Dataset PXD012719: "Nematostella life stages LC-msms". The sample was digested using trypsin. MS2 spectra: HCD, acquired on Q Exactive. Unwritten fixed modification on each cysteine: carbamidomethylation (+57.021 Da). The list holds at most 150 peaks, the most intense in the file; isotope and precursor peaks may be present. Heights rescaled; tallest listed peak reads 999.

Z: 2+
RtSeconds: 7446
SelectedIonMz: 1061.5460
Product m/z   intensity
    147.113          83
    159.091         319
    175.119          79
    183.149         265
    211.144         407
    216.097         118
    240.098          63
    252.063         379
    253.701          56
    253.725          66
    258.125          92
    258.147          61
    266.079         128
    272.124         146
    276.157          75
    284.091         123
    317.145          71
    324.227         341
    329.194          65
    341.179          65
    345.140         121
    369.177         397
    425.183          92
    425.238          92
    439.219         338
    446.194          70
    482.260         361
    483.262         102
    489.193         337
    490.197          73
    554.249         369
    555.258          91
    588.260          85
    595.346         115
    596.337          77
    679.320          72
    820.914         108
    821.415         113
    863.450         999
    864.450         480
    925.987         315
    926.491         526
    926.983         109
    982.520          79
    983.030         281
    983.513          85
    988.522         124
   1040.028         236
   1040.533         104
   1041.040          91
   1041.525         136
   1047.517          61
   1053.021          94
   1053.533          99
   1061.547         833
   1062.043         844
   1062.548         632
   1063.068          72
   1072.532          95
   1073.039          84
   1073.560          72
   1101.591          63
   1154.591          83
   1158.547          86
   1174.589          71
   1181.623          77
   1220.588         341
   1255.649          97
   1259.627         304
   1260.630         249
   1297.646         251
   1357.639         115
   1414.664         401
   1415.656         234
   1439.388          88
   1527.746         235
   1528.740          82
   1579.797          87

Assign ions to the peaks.
147.113 -> y1 +K, 276.157 -> y2 +E, 439.219 -> y3 +Y, 554.249 -> y4 +D, 863.450 -> y7 +PLV, 1220.588 -> y11, 1357.639 -> y12 +H, 679.320 -> y12++, 1414.664 -> y13 +G, 1527.746 -> y14 +L, 820.914 -> y15++ +L, 925.987 -> y17++ +PI, 982.520 -> y18++ +I, 272.124 -> b2 +[Carbamyl]-DI, 369.177 -> b3 +P, 482.260 -> b4 +I, 595.346 -> b5 +L, 1073.560 -> b10, 1259.627 -> b12 +AD, 258.147 -> y2-H2O, 341.179 -> a3, 1053.021 -> p-NH3++, 1061.547 -> p++, 183.149 -> internal-IP-CO, 211.144 -> internal-IP, 324.227 -> internal-IPI, 425.238 -> internal-DPLV, 483.262 -> b4 13C, 555.258 -> y4 13C, 821.415 -> y15++ 13C, 864.450 -> y7 13C, 926.491 -> y17++ 13C, 1062.043 -> p++ 13C, 1062.548 -> p++ 13C2, 1260.630 -> b12 13C, 1415.656 -> y13 13C, 1528.740 -> y14 13C

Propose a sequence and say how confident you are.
{"[Carbamyl]-DIPILLGHGNADPLVDYEK": "85%", "other": "15%"}

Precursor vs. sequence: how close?
Theory gives m/z 1061.5444; the error is then +1.5 ppm.

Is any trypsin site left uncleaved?
Missed sites: 0.